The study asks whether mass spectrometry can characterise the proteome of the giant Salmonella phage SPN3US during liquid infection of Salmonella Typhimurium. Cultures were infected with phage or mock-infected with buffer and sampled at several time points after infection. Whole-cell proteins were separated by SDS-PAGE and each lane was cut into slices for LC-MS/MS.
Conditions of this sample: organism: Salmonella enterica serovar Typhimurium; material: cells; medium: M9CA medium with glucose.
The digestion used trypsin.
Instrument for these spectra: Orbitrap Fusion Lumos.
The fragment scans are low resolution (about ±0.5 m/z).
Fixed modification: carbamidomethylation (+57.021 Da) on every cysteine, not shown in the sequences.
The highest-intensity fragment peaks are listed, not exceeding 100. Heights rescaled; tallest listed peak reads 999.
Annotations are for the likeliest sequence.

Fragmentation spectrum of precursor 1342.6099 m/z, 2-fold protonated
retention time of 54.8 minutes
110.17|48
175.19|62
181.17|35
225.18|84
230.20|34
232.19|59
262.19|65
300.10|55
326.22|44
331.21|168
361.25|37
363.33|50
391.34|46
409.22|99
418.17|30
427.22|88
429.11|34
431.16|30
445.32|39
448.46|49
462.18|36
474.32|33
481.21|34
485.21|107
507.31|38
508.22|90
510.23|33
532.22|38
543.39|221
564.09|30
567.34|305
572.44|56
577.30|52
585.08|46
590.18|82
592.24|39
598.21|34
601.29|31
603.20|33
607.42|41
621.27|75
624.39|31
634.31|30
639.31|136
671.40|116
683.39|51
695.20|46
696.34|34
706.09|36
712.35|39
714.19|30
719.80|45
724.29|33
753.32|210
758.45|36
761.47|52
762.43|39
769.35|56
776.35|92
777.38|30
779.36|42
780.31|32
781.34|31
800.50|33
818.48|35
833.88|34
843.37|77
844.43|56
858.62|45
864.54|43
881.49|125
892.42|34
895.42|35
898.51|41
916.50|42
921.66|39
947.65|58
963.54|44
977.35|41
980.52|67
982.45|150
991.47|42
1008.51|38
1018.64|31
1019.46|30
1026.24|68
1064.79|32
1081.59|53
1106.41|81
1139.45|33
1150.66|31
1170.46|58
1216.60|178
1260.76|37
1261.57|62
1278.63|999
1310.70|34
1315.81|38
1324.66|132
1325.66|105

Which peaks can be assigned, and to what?
y1+ +R 175.19, y2+ +G 232.19, y3+ +V 331.21, y5+ +PD 543.39, y6+ +K 671.40, y7+ +E 800.50, y8+ +F 947.65, y9+ +A 1018.64, y11+ +PT 1216.60, y12+ +V 1315.81, b2+ +HS 225.18, b3+ +T 326.22, b4+ +T 427.22, b6+ +PD 639.31, b7+ +G 696.34, b8+ +M[Oxidation] 843.37, b11+ +PDD 1170.46, b4-H2O+ 409.22, b6-H2O+ 621.27

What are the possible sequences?
HSTTPDGM[Oxidation]PDDQAVPTAFEKPDVGR
Assignment confidence: 0.99
Other contenders: nothing close

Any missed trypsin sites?
Zero.